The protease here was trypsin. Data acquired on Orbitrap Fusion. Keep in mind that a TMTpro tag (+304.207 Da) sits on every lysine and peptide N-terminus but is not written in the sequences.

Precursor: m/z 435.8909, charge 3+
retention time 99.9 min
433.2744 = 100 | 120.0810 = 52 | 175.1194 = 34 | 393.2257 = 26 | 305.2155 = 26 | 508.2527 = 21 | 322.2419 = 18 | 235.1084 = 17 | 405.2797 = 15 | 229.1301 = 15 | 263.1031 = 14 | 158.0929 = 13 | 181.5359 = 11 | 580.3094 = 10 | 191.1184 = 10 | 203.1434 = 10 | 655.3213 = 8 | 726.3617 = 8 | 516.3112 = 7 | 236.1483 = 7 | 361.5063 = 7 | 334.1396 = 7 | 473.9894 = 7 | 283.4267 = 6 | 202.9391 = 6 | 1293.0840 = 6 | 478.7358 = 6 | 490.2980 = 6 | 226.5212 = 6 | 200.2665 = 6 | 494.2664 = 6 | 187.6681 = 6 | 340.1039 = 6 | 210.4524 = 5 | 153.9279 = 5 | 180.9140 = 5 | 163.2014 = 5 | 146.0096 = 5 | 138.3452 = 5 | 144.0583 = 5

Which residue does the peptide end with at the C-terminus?
That is arginine (R).

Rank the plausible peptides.
QM(ox)AFDFAR (prob. 0.99)

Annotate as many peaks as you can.
- 120.0810: imm(F)
- 158.0929: y(1)-NH3+
- 175.1194: y(1)+
- 229.1301: y(2)-NH3+
- 235.1084: internal FD-CO
- 263.1031: internal FD
- 305.2155: whole tag
- 334.1396: internal AFD
- 393.2257: y(3)+
- 405.2797: a(1)+
- 433.2744: b(1)+
- 508.2527: y(4)+
- 516.3112: b(2)-CH4SO+
- 580.3094: b(2)+
- 655.3213: y(5)+
- 726.3617: y(6)+

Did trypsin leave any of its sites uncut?
There are none.

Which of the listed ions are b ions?
b1 and b2.

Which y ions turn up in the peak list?
y1, y3, y4, y5 and y6.